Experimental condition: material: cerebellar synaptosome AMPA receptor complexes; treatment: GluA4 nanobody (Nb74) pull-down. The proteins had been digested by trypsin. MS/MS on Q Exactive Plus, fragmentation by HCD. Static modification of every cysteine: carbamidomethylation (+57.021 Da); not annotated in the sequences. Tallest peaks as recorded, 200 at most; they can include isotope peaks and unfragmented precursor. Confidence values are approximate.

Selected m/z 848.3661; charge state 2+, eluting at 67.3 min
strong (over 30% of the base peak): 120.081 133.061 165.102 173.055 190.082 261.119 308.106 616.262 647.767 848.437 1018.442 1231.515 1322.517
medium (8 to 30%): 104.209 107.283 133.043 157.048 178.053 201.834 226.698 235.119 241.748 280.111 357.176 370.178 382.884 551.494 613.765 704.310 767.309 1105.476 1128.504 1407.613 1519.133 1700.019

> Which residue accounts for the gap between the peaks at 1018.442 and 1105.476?
The step is 87.034; serine (S) has residue mass 87.032 and matches it.

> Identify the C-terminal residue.
Residue: asparagine (N).

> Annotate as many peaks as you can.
[(133.06, "y1"), (190.08, "y2"), (261.12, "y3"), (308.11, "b2"), (1018.44, "b8"), (1105.48, "b9"), (1322.52, "b11"), (173.06, "y2-NH3"), (357.18, "y4-NH3"), (280.11, "a2"), (235.12, "PH internal"), (120.08, "immonium F"), (133.04, "immonium C(cam)")]

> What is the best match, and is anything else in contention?
1. FCFTPHVESGCLAGN | 99%

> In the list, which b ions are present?
b2, b8, b9 and b11.

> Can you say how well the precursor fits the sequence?
The calculated m/z comes out at 848.3663, for an error of -0.3 ppm.

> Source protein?
Fatty acid synthase (A0A4X1U8L3), residues 1147 to 1161; it is shared, with other genes numbering 8.

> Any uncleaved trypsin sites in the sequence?
None were missed.